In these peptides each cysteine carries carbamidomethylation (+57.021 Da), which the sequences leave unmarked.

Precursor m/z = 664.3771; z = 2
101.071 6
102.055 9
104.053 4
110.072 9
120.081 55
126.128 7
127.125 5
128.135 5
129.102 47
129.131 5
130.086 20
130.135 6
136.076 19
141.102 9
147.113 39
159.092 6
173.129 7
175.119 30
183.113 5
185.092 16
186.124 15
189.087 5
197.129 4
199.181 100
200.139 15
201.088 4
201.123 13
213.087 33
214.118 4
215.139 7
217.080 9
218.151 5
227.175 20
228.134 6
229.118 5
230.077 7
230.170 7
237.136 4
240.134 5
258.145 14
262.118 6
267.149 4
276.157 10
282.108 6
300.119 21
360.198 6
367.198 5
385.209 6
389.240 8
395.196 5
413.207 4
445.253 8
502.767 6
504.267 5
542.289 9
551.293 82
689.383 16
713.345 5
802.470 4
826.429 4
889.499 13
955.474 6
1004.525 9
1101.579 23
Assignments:
imm. E: 102.055
y1-H2O+: 129.102
y1-NH3+: 130.086
y1+: 147.113
internal SI-CO: 173.129
internal SI-H2O: 183.113
internal PD-CO: 185.092
internal GK: 186.124
a2+: 199.181
internal SI: 201.123
internal PD: 213.087
b2+: 227.175
internal DI: 229.118
y2-H2O+: 258.145
y2+: 276.157
internal PDS-H2O: 282.108
internal PDS: 300.119
y3+: 389.240
internal IPDS: 413.207
y8++: 445.253
y9++: 502.767
y4+: 504.267
y10-H2O++: 542.289
y10++: 551.293
y6+: 689.383
y7+: 802.470
y8+: 889.499
y9+: 1004.525
y10+: 1101.579
Putative IDs:
- LIPDSIGKDIEK - 0.99
Calculated mass: 1326.7395 Da
Precursor error: +0.1 ppm
Matched intensity: 66%
Backbone bonds with an ion: 9 of 11
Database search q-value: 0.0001
Observed mass: 1326.740 Da

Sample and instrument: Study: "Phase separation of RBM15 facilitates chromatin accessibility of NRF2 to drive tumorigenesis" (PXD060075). The origin of the sample is Homo sapiens. Cell lysates immunoprecipitated with indicated antibodies, separated by SDS-PAGE, Coomassie stained, in-gel digested, analysed by nano-HPLC MS/MS on a Q Exactive. Conditions of this sample: extract: immunoprecipitate, in-gel digest. Digestion protease: trypsin. Recorded with HCD fragmentation (instrument: Q Exactive).